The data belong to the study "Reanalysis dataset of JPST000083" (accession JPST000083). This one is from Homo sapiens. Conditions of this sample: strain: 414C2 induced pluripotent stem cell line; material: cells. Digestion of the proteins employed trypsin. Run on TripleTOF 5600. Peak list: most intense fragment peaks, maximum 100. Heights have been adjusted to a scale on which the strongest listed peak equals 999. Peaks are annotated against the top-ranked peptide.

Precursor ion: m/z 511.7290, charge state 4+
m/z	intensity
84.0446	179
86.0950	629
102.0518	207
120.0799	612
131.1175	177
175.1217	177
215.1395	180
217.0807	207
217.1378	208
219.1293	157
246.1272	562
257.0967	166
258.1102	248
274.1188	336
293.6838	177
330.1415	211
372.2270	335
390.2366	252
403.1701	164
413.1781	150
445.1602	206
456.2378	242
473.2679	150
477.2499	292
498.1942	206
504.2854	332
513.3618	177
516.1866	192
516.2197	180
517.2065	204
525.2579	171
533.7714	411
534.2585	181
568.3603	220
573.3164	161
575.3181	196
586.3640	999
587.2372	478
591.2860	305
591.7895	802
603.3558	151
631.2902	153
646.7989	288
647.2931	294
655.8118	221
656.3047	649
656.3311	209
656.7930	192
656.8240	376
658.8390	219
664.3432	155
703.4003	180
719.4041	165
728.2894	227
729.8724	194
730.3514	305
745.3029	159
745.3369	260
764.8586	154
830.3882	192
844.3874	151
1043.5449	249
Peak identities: y1 = 175.1217, y8(2+) = 533.7714, y9(2+) = 591.2860, y10(2+) = 655.8118, y12(2+) = 764.8586, b3 = 258.1102, b6 = 587.2372, y8-NH3(2+) = 525.2579, y10-H2O(2+) = 646.7989, y10-NH3(2+) = 647.2931, b5-H2O = 498.1942, internal-ADEE = 445.1602, E-H2O immonium = 84.0446, L/I immonium = 86.0950, F immonium = 120.0799
Leading candidate: AADEEAFEDNSEEYIRR (90%)
Monoisotopic mass: 2042.8817 Da
Error: +2.5 ppm
From protein: Exportin-2 (CSE1L, P55060)
Observed mass: 2042.887 Da
Order taken from the database: A1-D3, N10-R16